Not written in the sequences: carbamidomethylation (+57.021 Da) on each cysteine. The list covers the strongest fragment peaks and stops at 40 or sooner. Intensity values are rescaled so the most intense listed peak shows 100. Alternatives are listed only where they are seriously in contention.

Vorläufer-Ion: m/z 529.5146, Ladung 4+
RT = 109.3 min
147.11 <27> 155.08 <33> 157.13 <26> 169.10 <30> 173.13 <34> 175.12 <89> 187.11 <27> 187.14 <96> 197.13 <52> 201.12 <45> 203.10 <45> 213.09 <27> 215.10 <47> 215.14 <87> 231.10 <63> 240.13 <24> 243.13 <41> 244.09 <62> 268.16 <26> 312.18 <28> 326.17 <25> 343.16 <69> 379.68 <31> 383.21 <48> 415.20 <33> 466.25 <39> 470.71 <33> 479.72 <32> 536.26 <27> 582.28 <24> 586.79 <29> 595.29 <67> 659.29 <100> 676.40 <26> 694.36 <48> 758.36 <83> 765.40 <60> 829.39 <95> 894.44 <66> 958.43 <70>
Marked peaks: 173.13 [internal SL-CO], 175.12 [y1], 187.11 [a2], 187.14 [internal LT-CO], 197.13 [internal LT-H2O], 201.12 [internal SL], 203.10 [internal TE-CO], 213.09 [internal TE-H2O], 215.10 [b2], 215.14 [internal LT], 231.10 [internal TE], 243.13 [internal LE], 244.09 [internal N(+0.98)Q], 343.16 [b3], 379.68 [y6 2+], 383.21 [y3], 415.20 [y7 2+], 466.25 [y4-CH4SO], 470.71 [y8-H2O 2+], 479.72 [y8 2+], 536.26 [y9 2+], 582.28 [b6-H2O], 586.79 [y10 2+], 595.29 [y5-CH4SO], 659.29 [y5], 694.36 [y6-CH4SO], 758.36 [y6], 765.40 [y7-CH4SO], 829.39 [y7], 894.44 [y8-CH4SO], 958.43 [y8]
Hits:
  VN(+0.98)QIGSLTETLEAVEM(+15.99)AHR - 0.95
Mods: deamidation on N2 and oxidation on M16; Monoisotopic mass: 2114.0314 Da; Share of listed intensity explained: 87%; Bond coverage: 10 of 18; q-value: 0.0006; Measured neutral mass: 2114.029 Da

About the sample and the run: The proteins were cleaved with trypsin. Mass spectrometer Q Exactive Plus, fragmentation HCD.